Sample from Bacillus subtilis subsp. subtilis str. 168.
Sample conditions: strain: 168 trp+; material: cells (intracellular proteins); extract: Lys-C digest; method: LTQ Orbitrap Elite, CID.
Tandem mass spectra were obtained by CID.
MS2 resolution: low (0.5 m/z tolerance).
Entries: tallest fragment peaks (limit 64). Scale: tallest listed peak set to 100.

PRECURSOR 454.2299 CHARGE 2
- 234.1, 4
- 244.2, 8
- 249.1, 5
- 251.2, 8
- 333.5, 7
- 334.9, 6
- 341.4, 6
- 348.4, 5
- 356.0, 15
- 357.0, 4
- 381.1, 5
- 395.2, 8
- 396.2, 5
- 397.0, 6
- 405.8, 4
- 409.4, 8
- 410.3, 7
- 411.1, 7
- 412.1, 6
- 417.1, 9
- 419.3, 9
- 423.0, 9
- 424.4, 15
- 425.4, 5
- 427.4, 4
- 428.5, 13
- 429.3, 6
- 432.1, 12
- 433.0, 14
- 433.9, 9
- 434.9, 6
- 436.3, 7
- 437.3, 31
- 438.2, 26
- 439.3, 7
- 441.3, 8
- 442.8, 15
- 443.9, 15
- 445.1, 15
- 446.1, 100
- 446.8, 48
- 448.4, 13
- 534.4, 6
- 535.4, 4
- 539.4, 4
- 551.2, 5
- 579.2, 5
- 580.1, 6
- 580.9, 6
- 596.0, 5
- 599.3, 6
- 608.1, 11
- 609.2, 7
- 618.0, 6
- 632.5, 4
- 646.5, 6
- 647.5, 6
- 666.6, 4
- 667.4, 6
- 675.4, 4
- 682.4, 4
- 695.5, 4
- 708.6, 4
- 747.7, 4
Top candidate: FNALEADK
Certainty: about even, 50%
Alternatives: PGAGLDYSK, less likely, 10%
Different peptides fit this precursor.
Fragment assignments (top candidate): 234.1 (a2), 244.2 (b2-H2O or y2-H2O), 446.1 (b4)